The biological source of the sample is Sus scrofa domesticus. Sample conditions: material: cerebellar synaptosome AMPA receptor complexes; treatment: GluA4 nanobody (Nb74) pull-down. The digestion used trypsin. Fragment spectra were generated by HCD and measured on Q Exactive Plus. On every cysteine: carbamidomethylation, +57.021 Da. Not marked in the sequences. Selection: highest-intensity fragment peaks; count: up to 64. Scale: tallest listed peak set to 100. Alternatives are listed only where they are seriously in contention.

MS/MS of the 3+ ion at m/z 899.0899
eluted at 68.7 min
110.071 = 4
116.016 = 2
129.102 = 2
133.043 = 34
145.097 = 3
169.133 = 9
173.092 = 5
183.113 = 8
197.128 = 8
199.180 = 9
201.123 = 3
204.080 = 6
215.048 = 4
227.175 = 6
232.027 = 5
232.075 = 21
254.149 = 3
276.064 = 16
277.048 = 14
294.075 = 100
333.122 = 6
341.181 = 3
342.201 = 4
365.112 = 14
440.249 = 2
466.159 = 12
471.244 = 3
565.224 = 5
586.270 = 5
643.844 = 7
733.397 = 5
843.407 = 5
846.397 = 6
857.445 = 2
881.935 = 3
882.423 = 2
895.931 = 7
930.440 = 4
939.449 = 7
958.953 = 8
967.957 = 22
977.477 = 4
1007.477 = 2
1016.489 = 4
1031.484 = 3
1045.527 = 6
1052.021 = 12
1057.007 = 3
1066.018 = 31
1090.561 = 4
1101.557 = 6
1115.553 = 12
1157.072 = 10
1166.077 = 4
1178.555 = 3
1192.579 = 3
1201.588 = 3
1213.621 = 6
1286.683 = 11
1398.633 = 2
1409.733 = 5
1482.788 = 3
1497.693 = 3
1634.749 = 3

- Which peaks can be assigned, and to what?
  y2 +CD = 294.075; y3 +A = 365.112; y4 +T = 466.159; y5 +V = 565.224; b2 +IL = 227.175; b3 +D = 342.201; b4 +E = 471.244; b5 +D = 586.270; b7 +KE = 843.407; b8 +S = 930.440; b9 +T = 1031.484; b10 +F = 1178.555; b12 +GY = 1398.633; b15^2 +VHG = 846.397; b16^2 +V = 895.931; b17^2 +S = 939.449; b18^2 +G = 967.957; b19^2 +P = 1016.489; b20^2 +V = 1066.018; b21^2 +V = 1115.553; b22^2 +T = 1166.077; b23^2 +A = 1201.588; y2-H2O = 276.064; b18-H2O^2 = 958.953; b19-H2O^2 = 1007.477; b20-H2O^2 = 1057.007; b22-H2O^2 = 1157.072; b23-H2O^2 = 1192.579; a2 = 199.180; internal TA-CO = 145.097; internal PV-CO = 169.133; internal TA = 173.092; internal VT-H2O = 183.113; internal PV = 197.128; internal VT = 201.123; internal AC-CO = 204.080; internal AC = 232.075; internal GPV = 254.149; internal TAC = 333.122; internal VSGP = 341.181; immonium H = 110.071; immonium C(cam) = 133.043

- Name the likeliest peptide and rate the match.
  ILDEDKESTFGYVHGVSGPVVTACD
Confidence: 99%